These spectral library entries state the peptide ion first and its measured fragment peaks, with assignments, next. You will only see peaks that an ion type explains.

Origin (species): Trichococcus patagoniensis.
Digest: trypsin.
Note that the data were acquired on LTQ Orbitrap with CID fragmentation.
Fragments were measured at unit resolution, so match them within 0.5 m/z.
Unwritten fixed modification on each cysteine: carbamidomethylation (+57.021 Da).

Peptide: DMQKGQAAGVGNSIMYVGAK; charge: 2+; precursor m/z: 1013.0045
688.1,9 <b6>
759.2,12 <b7>
826.0,28 <y17^2>
830.3,29 <b8>
868.4,6 <y8>
875.6,9 <b17^2>
890.0,20 <y18^2>
946.5,10 <y19-H2O^2>
955.3,50 <y19^2>
982.1,14 <y9>
986.2,46 <b10>
1003.7,8 <precursor-H2O^2>
1039.2,68 <y10>
1040.2,10 <y10 iso1>
1138.4,10 <y11>
1157.3,9 <b12>
1195.5,75 <y12>
1196.7,7 <y12 iso1>
1244.3,6 <b13>
1266.4,61 <y13>
1337.4,59 <y14>
1488.5,24 <b15>
1522.5,100 <y16>
1651.4,9 <b16>
1807.5,6 <b18>
Match confidence: very strong

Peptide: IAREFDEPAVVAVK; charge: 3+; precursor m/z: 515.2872
146.9,28 <y1>
341.2,43 <b3>
342.0,80 <y7^2>
357.9,13 <b6-H2O^2>
367.0,18 <b6^2>
431.1,60 <b7^2>
442.4,12 <a4>
480.2,49 <b8^2>
564.7,52 <b10^2>
732.4,18 <b6>
861.3,59 <b7>
1029.4,100 <b9>
Match confidence: strong

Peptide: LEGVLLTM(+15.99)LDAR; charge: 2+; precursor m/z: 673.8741
361.2,35 <y3>
399.3,58 <b4>
400.3,13 <b4 iso1>
512.3,19 <b5>
621.3,17 <y5>
625.2,15 <b6>
722.3,100 <y6>
726.4,15 <b7>
835.3,59 <y7>
873.4,10 <b8>
948.3,98 <y8>
1047.6,26 <y9>
Match confidence: very strong